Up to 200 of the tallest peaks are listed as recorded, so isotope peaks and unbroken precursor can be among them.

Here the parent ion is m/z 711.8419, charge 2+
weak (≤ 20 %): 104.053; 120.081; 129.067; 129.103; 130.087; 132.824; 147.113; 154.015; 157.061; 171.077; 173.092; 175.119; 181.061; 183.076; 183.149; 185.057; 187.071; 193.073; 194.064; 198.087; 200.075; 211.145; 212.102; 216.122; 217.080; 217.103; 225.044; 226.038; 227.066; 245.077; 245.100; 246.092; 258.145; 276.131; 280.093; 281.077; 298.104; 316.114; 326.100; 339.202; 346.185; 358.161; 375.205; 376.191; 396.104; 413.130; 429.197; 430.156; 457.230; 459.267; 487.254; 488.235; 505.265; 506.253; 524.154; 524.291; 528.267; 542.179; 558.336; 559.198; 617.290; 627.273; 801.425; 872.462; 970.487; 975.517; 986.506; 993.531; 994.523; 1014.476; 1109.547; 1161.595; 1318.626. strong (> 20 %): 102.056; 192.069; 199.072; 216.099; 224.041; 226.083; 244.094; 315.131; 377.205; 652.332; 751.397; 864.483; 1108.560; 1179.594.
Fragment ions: {"102.056": "immonium E", "120.081": "immonium F", "129.103": "y1-H2O", "130.087": "y1-NH3", "147.113": "y1", "187.071": "internal AD", "216.099": "a2", "217.080": "internal DQ(+0.98)-CO", "217.103": "a2 13C", "226.083": "b2-H2O", "227.066": "b2-NH3", "244.094": "b2", "245.077": "internal DQ(+0.98)", "258.145": "y2-H2O", "298.104": "b3-NH3", "315.131": "b3", "316.114": "internal EAD", "358.161": "internal DQ(+0.98)L", "375.205": "internal VFQ", "377.205": "y3", "413.130": "b4-NH3", "429.197": "internal ADQ(+0.98)L", "430.156": "b4", "457.230": "internal DQ(+0.98)LV", "487.254": "y4-H2O", "488.235": "y4-NH3", "505.265": "y4", "542.179": "b5-NH3", "559.198": "b5", "652.332": "y5", "751.397": "y6", "864.483": "y7", "975.517": "y8-H2O", "993.531": "y8", "1108.560": "y9", "1161.595": "y10-H2O", "1179.594": "y10"}
Top hit: NEADQ(+0.98)LVFQTEK, probability 99%
PTMs: deamidation on Q5; Elemental formula: C61H95N15O24; Monoisotopic mass: 1421.6674 Da; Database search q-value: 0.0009; Protein's organism: Bacillus subtilis; Neutral mass: 1421.669 Da; Order taken from the database: N1-E2, T10-E11

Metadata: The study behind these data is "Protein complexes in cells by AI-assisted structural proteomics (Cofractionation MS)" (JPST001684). The sample was sourced from Bacillus subtilis subsp. subtilis str. 168. The proteins had been digested by trypsin. MS instrument: Q Exactive.